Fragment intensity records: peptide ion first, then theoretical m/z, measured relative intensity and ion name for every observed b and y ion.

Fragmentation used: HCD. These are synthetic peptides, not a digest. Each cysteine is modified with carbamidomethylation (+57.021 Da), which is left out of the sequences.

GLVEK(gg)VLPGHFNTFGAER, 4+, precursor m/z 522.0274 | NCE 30
> 171.113 8.00 = b2
> 175.119 6.00 = y1
> 270.181 5.00 = b3
> 290.148 1.00 = y5^2
> 304.162 3.00 = y2
> 370.719 1.00 = b6^2
> 375.199 3.00 = y3
> 399.224 3.00 = b4
> 411.532 2.00 = y11^3
> 432.220 37.01 = y4
> 539.757 22.00 = y9^2
> 562.962 2.00 = y14^3
> 568.268 9.00 = y10^2
> 579.289 8.00 = y5
> 616.794 100.00 = y11^2
> 638.999 2.00 = y16^3
> 641.362 8.00 = b5
> 673.336 12.00 = y12^2
> 680.336 5.00 = y6
> 703.383 1.00 = b12^2
> 722.870 2.00 = y13^2
> 740.430 20.00 = b6
> 753.907 2.00 = b13^2
> 794.379 12.00 = y7
> 843.939 1.00 = y14^2
> 853.514 3.00 = b7
> 941.448 15.00 = y8
> 1078.506 1.00 = y9
> 1135.528 1.00 = y10

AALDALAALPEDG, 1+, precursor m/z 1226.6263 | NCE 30
> 143.081 2.00 = b2
> 256.166 20.00 = b3
> 320.109 2.00 = y3
> 371.193 37.99 = b4
> 417.162 49.00 = y4
> 442.230 60.01 = b5
> 530.246 16.00 = y5
> 555.314 50.98 = b6
> 626.351 100.00 = b7
> 697.388 66.02 = b8
> 810.472 6.00 = b9

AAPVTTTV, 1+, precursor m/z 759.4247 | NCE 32
> 143.081 3.00 = b2
> 219.134 47.00 = y2
> 240.134 71.00 = b3
> 320.182 7.00 = y3
> 339.203 32.01 = b4
> 421.229 22.00 = y4
> 440.250 28.00 = b5
> 520.298 2.00 = y5
> 541.298 8.00 = b6
> 617.350 100.00 = y6
> 642.346 4.00 = b7
> 688.388 3.00 = y7

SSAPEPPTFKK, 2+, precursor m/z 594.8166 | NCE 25
> 147.113 3.00 = y1
> 175.071 3.00 = b2
> 246.108 4.00 = b3
> 275.208 2.00 = y2
> 343.161 2.00 = b4
> 359.218 5.00 = y6^2
> 472.204 7.00 = b5
> 472.266 100.00 = y8^2
> 507.785 35.01 = y9^2
> 551.301 3.00 = y10^2
> 620.377 2.00 = y5
> 717.429 38.99 = y6
> 846.472 4.00 = y7
> 914.425 1.00 = b9
> 943.525 35.01 = y8
> 1014.562 3.00 = y9

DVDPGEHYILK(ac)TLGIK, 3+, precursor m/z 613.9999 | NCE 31
> 147.113 4.00 = y1
> 215.103 16.00 = b2
> 260.197 2.00 = y2
> 317.218 5.00 = y3
> 330.130 5.00 = b3
> 430.302 2.00 = y4
> 531.350 5.00 = y5
> 614.377 9.00 = y10^2
> 678.898 1.00 = y11^2
> 701.456 6.00 = y6
> 707.409 8.00 = y12^2
> 755.935 100.00 = y13^2
> 813.448 17.00 = y14^2
> 814.540 9.00 = y7
> 927.624 7.00 = y8
> 1090.687 8.00 = y9
> 1227.746 2.00 = y10

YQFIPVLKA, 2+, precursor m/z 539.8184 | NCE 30
> 218.150 25.00 = y2
> 264.181 4.00 = y5^2
> 292.129 98.00 = b2
> 331.234 18.99 = y3
> 430.302 2.00 = y4
> 439.198 36.01 = b3
> 458.287 4.00 = y8^2
> 527.355 100.00 = y5
> 552.282 6.00 = b4
> 640.439 18.01 = y6
> 748.403 5.00 = b6
> 787.508 79.00 = y7
> 861.487 2.00 = b7
> 915.566 7.00 = y8

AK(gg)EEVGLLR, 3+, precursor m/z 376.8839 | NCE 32
> 175.119 39.99 = y1
> 288.203 35.01 = y2
> 314.182 9.00 = b2
> 401.287 13.00 = y3
> 443.225 12.00 = b3
> 458.309 100.00 = y4
> 557.377 18.99 = y5
> 572.267 12.00 = b4
> 686.420 5.00 = y6
> 815.462 6.00 = y7

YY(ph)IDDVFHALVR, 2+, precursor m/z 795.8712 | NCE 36
> 175.119 20.00 = y1
> 274.187 9.00 = y2
> 371.722 3.00 = y6^2
> 387.271 13.00 = y3
> 407.100 100.00 = b2
> 421.256 4.00 = y7^2
> 458.309 27.00 = y4
> 478.769 4.00 = y8^2
> 520.184 11.00 = b3
> 536.283 5.00 = y9^2
> 592.825 5.00 = y10^2
> 595.367 39.99 = y5
> 635.211 7.00 = b4
> 714.340 4.00 = y11^2
> 742.436 54.98 = y6
> 750.238 10.00 = b5
> 841.504 33.01 = y7
> 956.531 33.01 = y8
> 1071.558 58.98 = y9
> 1133.434 1.00 = b8
> 1184.642 46.00 = y10
> 1204.471 2.00 = b9
> 1427.672 4.00 = y11

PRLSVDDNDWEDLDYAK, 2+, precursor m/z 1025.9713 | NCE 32
> 147.113 49.00 = y1
> 218.150 68.02 = y2
> 254.161 12.00 = b2
> 381.213 100.00 = y3
> 496.240 40.99 = y4
> 553.346 10.00 = b5
> 599.778 7.00 = b10^2
> 609.324 64.99 = y5
> 664.299 21.00 = b11^2
> 668.373 66.99 = b6
> 721.813 52.98 = b12^2
> 724.351 29.00 = y6
> 783.400 54.98 = b7
> 835.868 93.02 = b14^2
> 853.394 8.00 = y7
> 917.400 8.00 = b15^2
> 1012.469 89.99 = b9
> 1039.473 37.01 = y8
> 1198.549 9.00 = b10
> 1268.543 18.99 = y10
> 1327.591 26.00 = b11
> 1383.570 20.00 = y11
> 1442.618 38.99 = b12
> 1670.729 24.00 = b14

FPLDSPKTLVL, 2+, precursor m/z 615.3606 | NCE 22
> 132.102 16.00 = y1
> 231.170 18.99 = y2
> 245.128 12.00 = b2
> 358.213 8.00 = b3
> 445.302 1.00 = y4
> 473.239 12.00 = b4
> 493.300 2.00 = y9^2
> 500.279 15.00 = b9^2
> 541.826 42.99 = y10^2
> 549.813 100.00 = b10^2
> 560.271 12.00 = b5
> 670.450 8.00 = y6
> 757.482 8.00 = y7
> 785.419 6.00 = b7
> 872.509 11.00 = y8
> 886.467 2.00 = b8
> 985.593 16.00 = y9
> 999.551 21.00 = b9
> 1082.646 2.00 = y10
> 1098.619 15.00 = b10

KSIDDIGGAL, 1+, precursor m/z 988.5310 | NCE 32
> 132.102 5.00 = y1
> 216.134 13.00 = b2
> 329.218 13.00 = b3
> 444.245 54.98 = b4
> 559.272 100.00 = b5
> 672.356 56.01 = b6
> 729.378 20.00 = b7
> 786.399 18.01 = b8
> 857.436 40.99 = b9

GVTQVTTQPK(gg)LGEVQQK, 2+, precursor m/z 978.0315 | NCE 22
> 157.097 2.00 = b2
> 258.145 3.00 = b3
> 275.171 5.00 = y2
> 386.203 8.00 = b4
> 403.230 8.00 = y3
> 485.272 18.99 = b5
> 502.298 6.00 = y4
> 586.320 10.00 = b6
> 631.341 3.00 = y5
> 687.367 9.00 = b7
> 688.362 20.00 = y6
> 735.899 5.00 = y12^2
> 785.433 7.00 = y13^2
> 801.446 8.00 = y7
> 815.426 34.01 = b8
> 840.949 5.00 = b15^2
> 849.463 10.00 = y14^2
> 899.987 21.00 = y15^2
> 904.979 5.00 = b16^2
> 1043.584 2.00 = y8
> 1140.637 100.00 = y9
> 1154.616 8.00 = b10
> 1267.700 10.00 = b11
> 1268.696 23.00 = y10
> 1324.722 3.00 = b12
> 1369.743 16.00 = y11
> 1453.765 5.00 = b13
> 1470.791 28.00 = y12
> 1552.833 5.00 = b14
> 1569.859 4.00 = y13
> 1680.891 3.00 = b15

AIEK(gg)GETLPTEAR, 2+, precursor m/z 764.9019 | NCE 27
> 175.119 4.00 = y1
> 185.128 10.00 = b2
> 246.156 11.00 = y2
> 314.171 4.00 = b3
> 375.199 3.00 = y3
> 476.246 5.00 = y4
> 556.309 18.01 = b4
> 573.299 89.99 = y5
> 608.320 31.01 = y10^2
> 613.330 4.00 = b5
> 672.841 27.00 = y11^2
> 686.383 21.00 = y6
> 729.383 5.00 = y12^2
> 742.373 8.00 = b6
> 787.431 30.00 = y7
> 843.421 6.00 = b7
> 916.473 17.00 = y8
> 956.505 23.00 = b8
> 973.495 100.00 = y9
> 1053.557 1.00 = b9
> 1215.633 15.00 = y10
> 1283.648 3.00 = b11
> 1344.675 10.00 = y11
> 1354.685 2.00 = b12

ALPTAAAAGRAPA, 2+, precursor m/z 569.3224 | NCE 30
> 185.128 7.00 = b2
> 187.108 13.00 = y2
> 258.145 3.00 = y3
> 282.181 1.00 = b3
> 383.229 1.00 = b4
> 414.246 2.00 = y4
> 454.266 3.00 = b5
> 471.267 23.00 = y5
> 477.262 100.00 = y11^2
> 525.303 4.00 = b6
> 533.804 2.00 = y12^2
> 542.305 28.00 = y6
> 596.340 2.00 = b7
> 613.342 36.01 = y7
> 684.379 35.01 = y8
> 755.416 35.01 = y9
> 856.464 14.00 = y10
> 880.500 3.00 = b10
> 951.537 5.00 = b11
> 953.516 17.00 = y11